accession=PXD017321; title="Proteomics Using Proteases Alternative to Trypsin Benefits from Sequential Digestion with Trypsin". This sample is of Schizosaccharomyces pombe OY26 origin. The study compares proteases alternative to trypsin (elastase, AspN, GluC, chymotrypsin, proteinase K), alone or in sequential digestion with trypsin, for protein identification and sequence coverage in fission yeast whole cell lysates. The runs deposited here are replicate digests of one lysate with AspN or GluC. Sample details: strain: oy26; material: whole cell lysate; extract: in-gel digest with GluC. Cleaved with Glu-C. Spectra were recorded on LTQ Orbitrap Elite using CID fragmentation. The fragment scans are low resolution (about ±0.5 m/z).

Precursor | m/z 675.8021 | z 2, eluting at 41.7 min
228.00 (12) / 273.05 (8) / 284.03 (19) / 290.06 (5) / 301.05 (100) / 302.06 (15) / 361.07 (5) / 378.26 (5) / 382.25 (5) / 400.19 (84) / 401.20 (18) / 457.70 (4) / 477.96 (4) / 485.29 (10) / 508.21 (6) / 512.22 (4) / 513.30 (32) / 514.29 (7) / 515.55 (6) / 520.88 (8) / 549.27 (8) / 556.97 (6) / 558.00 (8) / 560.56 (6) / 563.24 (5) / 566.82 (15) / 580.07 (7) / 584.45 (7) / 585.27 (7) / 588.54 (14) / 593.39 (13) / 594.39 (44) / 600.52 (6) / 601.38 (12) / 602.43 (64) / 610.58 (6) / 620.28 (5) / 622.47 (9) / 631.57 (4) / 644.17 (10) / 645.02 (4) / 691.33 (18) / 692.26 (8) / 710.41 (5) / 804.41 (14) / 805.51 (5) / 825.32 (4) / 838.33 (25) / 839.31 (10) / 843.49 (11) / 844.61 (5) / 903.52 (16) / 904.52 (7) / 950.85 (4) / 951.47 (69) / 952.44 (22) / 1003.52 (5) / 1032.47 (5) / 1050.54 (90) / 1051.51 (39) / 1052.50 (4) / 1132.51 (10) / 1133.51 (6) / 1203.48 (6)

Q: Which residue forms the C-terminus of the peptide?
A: That is glutamate (E).

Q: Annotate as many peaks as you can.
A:
| m/z | ion |
|---|---|
| 508.21 | y4+ |
| 838.33 | y7+ +KSD |
| 951.47 | y8+ +I |
| 1050.54 | y9+ +V |
| 594.39 | y10++ +H |
| 301.05 | b2+ +YH |
| 400.19 | b3+ +V |
| 513.30 | b4+ +I |
| 843.49 | b7+ +KSD |
| 1003.52 | b8+ +C[Carbamidomethyl] |
| 1132.51 | b9+ +E |
| 566.82 | b9++ |
| 1203.48 | b10+ +A |
| 602.43 | b10++ |
| 1032.47 | y9-H2O+ |
| 382.25 | b3-H2O+ |
| 710.41 | b6-H2O+ |
| 273.05 | a2+ |
| 485.29 | a4+ |
| 401.20 | b3+ isotope |
| 514.29 | b4+ isotope |
| 839.31 | y7+ isotope |
| 844.61 | b7+ isotope |
| 952.44 | y8+ isotope |
| 1051.51 | y9+ isotope |
| 1133.51 | b9+ isotope |

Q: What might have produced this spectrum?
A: YHVIKSDC[Carbamidomethyl]EAE
Confidence: 0.99

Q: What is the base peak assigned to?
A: m/z 301.05 = b2+; the first 2 residues (YH), charge 1+.

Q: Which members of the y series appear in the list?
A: y4, y7, y8, y9 and y10.